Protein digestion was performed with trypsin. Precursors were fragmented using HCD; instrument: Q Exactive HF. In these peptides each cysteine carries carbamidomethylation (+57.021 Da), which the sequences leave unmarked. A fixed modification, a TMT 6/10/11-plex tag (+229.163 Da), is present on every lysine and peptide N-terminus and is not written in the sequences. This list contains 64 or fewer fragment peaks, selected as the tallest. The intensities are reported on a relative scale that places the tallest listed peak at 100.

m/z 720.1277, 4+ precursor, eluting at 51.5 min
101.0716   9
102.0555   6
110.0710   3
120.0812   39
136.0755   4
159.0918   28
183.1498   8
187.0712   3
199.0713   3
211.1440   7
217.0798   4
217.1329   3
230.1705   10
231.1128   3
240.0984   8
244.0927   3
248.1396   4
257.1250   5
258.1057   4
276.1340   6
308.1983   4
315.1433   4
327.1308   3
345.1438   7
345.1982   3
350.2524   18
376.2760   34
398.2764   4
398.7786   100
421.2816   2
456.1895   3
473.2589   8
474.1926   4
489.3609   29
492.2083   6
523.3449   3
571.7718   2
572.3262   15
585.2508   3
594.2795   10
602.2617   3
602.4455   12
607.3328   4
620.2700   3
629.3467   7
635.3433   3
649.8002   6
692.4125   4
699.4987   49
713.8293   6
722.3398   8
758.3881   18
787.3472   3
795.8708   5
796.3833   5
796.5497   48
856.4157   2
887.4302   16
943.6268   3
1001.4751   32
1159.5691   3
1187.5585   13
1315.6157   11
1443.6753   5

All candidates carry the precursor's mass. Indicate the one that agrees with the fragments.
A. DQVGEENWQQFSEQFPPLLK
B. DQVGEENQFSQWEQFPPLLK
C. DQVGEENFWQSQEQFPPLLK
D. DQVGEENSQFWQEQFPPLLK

A (DQVGEENWQQFSEQFPPLLK).

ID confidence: near certain
Peak assignments:
101.0716	Q immonium
102.0555	E immonium
120.0812	F immonium
159.0918	W immonium
183.1498	int. PL-CO
187.0712	int. GE
211.1440	int. PL
230.1705	tag ion
244.0927	int. EN
248.1396	int. QF-CO
257.1250	int. QQ
276.1340	int. QF
308.1983	int. PPL
315.1433	int. WQ
327.1308	int. SEQ-H2O
345.1438	int. SEQ
345.1982	b1
350.2524	y4++
376.2760	y1
398.7786	y5++
421.2816	int. PPLL
473.2589	b2
489.3609	y2
492.2083	int. QFSE
572.3262	b3
602.4455	y3
629.3467	b4
699.4987	y4
758.3881	b5
796.5497	y5
887.4302	b6
943.6268	y6
1001.4751	b7
1187.5585	b8
1315.6157	b9
1443.6753	b10